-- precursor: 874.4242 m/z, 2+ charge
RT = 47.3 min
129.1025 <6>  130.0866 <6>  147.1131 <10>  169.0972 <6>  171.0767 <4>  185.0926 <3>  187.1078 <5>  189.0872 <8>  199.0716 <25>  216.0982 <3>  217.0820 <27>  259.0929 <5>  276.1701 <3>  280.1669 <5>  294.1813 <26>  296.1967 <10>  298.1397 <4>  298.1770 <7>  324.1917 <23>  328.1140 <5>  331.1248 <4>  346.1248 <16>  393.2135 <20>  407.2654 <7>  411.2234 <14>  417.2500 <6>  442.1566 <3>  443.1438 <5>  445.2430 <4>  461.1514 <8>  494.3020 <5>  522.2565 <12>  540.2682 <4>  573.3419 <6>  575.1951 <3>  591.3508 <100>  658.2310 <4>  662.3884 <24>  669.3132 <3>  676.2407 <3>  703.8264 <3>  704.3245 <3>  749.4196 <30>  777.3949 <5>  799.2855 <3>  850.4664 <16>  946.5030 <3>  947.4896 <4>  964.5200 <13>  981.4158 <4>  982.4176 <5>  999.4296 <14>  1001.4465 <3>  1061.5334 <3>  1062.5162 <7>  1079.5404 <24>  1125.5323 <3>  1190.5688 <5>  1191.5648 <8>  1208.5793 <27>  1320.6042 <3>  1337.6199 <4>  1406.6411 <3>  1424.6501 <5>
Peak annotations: y1-H2O = 129.1025; y1-NH3 = 130.0866; y1 = 147.1131; internal AP = 169.0972; internal TS-H2O = 171.0767; internal PS = 185.0926; internal VS = 187.1078; internal TS = 189.0872; internal SE-H2O = 199.0716; internal NT = 216.0982; internal SE = 217.0820; internal EE = 259.0929; y2-H2O = 276.1701; internal PSL-H2O = 280.1669; y2 = 294.1813; a3 = 296.1967; internal PSL = 298.1770; b3 = 324.1917; internal SEE-H2O = 328.1140; internal DNT = 331.1248; internal SEE = 346.1248; b4-H2O = 393.2135; y3 = 407.2654; b4 = 411.2234; internal PSLF = 445.2430; internal SEED = 461.1514; y4 = 494.3020; b5-H2O = 522.2565; b5 = 540.2682; y5-H2O = 573.3419; y5 = 591.3508; y6 = 662.3884; b6 = 669.3132; y13-H2O++ = 703.8264; y13-NH3++ = 704.3245; y7 = 749.4196; y8 = 850.4664; y9-H2O = 946.5030; y9-NH3 = 947.4896; y9 = 964.5200; b9-H2O = 981.4158; b9-H2O iso1 = 982.4176; b9 = 999.4296; y10-H2O = 1061.5334; y10-NH3 = 1062.5162; y10 = 1079.5404; y11-H2O = 1190.5688; y11-NH3 = 1191.5648; y11 = 1208.5793; y12-NH3 = 1320.6042; y12 = 1337.6199; y13-H2O = 1406.6411; y13 = 1424.6501
Putative IDs:
#1 [Gln->pyro-Glu]-QLVSEEDNTSAPSLFK	secure, 99%
PTMs: cyclisation to pyroglutamate on the N-terminus
Monoisotopic mass: 1746.8312 Da
Bond coverage: 13 of 15
Precursor neutral mass: 1746.834 Da
Order taken from the database: Q1-V3

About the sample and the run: Organism of origin: Homo sapiens. The proteins underwent trypsin digestion. Peptides were fragmented with HCD.